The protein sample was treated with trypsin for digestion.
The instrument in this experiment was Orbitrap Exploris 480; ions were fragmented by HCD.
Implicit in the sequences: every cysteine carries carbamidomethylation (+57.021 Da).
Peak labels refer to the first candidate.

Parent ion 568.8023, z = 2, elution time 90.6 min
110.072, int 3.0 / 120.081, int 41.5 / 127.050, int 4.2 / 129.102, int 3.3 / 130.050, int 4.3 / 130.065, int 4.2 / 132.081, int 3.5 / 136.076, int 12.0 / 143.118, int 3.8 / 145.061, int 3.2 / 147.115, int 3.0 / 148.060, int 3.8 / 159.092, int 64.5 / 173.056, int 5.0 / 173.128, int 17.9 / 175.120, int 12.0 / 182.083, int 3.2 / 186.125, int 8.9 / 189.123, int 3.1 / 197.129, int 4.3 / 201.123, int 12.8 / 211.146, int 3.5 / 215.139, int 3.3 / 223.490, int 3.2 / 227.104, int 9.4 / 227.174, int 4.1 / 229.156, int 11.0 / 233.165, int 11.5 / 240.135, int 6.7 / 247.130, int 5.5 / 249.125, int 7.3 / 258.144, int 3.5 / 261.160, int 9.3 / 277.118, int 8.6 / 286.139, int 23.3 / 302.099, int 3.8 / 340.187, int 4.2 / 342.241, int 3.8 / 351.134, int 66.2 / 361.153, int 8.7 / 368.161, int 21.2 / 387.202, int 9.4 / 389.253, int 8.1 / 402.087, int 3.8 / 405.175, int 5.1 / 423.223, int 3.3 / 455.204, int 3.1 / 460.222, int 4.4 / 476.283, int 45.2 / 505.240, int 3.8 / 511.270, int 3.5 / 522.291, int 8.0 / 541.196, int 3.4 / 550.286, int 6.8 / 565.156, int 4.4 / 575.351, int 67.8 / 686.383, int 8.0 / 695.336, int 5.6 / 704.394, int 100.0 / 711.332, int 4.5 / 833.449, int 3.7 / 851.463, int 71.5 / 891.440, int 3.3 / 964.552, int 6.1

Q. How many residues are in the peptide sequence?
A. 10 residues long.

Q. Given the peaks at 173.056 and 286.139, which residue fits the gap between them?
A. The observed gap, 113.083, agrees with the residue mass of leucine or isoleucine (L/I), 113.084.

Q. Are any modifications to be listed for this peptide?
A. No, none to report.

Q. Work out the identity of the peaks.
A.
175.120 → y1 +R
389.253 → y3 +TI
476.283 → y4 +S
575.351 → y5 +V
704.394 → y6 +E
851.463 → y7 +F
964.552 → y8 +L
173.056 → b2 +GD
286.139 → b3 +L
686.383 → y6-18
833.449 → y7-18
145.061 → a2
258.144 → a3
197.129 → int(TI-18)
215.139 → int(TI)
233.165 → int(LF-28)
249.125 → int(FE-28)
261.160 → int(LF)
277.118 → int(FE)
120.081 → immonium F

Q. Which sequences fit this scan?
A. GDLFEVSTIR - 0.99